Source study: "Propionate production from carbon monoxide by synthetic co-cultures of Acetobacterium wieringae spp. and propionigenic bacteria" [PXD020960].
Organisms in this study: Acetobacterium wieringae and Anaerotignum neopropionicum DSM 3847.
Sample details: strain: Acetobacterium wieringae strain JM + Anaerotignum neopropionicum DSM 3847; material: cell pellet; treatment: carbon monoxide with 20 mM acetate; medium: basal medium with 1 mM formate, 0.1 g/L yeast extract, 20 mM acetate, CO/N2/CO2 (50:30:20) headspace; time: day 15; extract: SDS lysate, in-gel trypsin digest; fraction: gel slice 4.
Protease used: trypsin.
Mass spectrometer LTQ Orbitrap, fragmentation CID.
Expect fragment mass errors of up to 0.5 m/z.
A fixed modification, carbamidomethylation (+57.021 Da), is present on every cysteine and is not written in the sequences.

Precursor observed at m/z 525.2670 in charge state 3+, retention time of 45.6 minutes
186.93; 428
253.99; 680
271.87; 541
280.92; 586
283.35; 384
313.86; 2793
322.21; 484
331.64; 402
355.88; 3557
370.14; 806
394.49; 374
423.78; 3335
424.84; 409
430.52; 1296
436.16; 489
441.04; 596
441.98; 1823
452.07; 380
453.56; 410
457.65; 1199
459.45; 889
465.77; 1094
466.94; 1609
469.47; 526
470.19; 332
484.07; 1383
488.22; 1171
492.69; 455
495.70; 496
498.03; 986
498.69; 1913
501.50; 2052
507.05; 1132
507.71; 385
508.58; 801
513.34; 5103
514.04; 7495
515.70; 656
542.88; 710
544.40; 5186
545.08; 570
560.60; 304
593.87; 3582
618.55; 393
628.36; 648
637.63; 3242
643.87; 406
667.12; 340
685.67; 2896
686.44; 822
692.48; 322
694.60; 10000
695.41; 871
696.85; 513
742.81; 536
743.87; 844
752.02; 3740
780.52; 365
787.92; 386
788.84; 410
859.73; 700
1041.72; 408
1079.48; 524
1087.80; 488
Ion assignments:
430.52: y7++
488.22: y8++ +D
544.40: y9++ +L
593.87: y10++ +V
637.63: y11++ +S
694.60: y12++ +N
752.02: y13++ +D
186.93: b2 +AD
507.71: b10++
370.14: b4-H2O
470.19: b5-NH3
498.69: b10-H2O++
ID: ADNSVLDALDHLYK 0.99
Modifications: none
Precursor mass error: +0.5 ppm
Matched intensity: 36%
Cleavages seen: 8 of 13
Neutral mass: 1572.779 Da
Stretches of unproven order: A8-D10, H11-K14